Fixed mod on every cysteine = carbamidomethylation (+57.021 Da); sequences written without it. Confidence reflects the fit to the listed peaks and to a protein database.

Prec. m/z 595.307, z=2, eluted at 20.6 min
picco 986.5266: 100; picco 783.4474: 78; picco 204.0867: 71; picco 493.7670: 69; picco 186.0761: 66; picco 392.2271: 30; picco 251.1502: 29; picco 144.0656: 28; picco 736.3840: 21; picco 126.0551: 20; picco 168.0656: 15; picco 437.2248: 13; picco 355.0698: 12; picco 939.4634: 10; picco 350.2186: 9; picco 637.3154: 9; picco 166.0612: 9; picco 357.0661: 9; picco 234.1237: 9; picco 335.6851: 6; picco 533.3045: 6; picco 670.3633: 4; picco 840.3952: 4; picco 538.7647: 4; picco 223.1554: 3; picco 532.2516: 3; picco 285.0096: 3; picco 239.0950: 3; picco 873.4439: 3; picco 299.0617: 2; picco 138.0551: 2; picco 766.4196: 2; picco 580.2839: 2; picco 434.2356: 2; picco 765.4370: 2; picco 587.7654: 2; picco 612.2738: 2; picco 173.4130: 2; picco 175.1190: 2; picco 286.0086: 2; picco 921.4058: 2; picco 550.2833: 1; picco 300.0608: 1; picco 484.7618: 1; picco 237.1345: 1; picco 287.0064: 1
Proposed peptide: IHT[HexNAc]GLS[HexNAc]R
How sure: very weak
Measured neutral mass: 1188.599 Da
Matched peaks:
mz,ion
251.1502,b2
939.4634,y5
538.7647,y6++
223.1554,a2
175.1190,y1

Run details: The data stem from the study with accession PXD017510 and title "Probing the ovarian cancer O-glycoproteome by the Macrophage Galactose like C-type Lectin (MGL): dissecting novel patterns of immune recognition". The sample is from Homo sapiens. Sample details: strain: OVCAR-3; material: total cell lysate; genotype: COSMC knockout (SimpleCell); medium: RPMI 1640 with 10% fetal calf serum; health: ovarian cancer; extract: VVA lectin weak affinity chromatography Tn-glycopeptide enrichment. Digestion enzyme: trypsin. The instrument was Orbitrap Fusion, and the fragmentation method was HCD.